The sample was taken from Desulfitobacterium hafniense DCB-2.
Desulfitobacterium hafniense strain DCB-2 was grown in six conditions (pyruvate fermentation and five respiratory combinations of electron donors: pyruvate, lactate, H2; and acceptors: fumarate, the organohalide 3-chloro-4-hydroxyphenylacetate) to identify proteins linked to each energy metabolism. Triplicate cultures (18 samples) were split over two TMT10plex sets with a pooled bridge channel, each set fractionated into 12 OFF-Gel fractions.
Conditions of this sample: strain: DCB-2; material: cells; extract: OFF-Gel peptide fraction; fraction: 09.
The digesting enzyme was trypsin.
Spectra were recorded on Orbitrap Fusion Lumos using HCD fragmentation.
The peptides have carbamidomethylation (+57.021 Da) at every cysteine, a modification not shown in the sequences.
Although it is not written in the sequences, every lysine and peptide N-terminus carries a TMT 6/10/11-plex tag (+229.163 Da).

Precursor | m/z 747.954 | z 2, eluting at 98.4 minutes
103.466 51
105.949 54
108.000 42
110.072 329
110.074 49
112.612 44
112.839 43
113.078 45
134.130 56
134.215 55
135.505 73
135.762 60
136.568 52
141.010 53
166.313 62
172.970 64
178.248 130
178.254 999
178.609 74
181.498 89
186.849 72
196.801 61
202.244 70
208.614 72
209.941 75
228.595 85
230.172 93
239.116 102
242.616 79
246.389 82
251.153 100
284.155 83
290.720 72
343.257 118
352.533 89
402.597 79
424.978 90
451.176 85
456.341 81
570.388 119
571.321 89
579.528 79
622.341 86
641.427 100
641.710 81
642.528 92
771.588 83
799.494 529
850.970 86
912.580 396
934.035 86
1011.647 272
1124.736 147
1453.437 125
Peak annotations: immonium H (110.072); tag ion (230.172); b1+ (343.257); b2+ (456.341); b3+ (570.388); b4+ (641.427); b6+ (799.494); b7+ (912.580); b8+ (1011.647); b9+ (1124.736)
Top hit: LINATGIVLHTN (99%)
PTMs: only the fixed ones | Theoretical neutral mass: 1493.8769 Da | Explained intensity: 34% | Cleavages seen: 8 of 11 | Protein: L-seryl-tRNA(Sec) selenium transferase (selA, B8FUK2) | Position in protein: 94-105 | Measured neutral mass: 1493.893 Da | Cleavage: one end was not made by the enzyme